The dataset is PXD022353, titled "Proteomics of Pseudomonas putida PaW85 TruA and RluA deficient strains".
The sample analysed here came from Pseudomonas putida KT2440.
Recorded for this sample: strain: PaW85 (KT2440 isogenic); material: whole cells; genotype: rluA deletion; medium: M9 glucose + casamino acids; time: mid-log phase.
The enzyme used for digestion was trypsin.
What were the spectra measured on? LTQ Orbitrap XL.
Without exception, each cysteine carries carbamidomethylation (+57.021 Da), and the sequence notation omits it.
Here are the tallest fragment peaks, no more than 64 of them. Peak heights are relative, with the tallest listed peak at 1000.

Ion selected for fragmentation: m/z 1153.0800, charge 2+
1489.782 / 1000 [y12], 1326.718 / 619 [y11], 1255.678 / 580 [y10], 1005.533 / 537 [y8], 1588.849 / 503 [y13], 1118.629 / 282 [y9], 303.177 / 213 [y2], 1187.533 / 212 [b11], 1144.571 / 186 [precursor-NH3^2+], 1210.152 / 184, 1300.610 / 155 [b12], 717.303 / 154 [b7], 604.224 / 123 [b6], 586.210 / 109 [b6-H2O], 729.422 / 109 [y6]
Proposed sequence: SGTQDDIVYAHIFEAILEQR
Assignment confidence: high, 90%
Runners-up: none in contention
Mods: none
Elemental formula: C102H157N27O34
Calculated mass: 2304.1386 Da
Mass error: +3.0 ppm
Explained intensity: 96%
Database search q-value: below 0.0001
Order not fixed by the main ion series: S1-D6, F13-E14, A15-E18, Q19-R20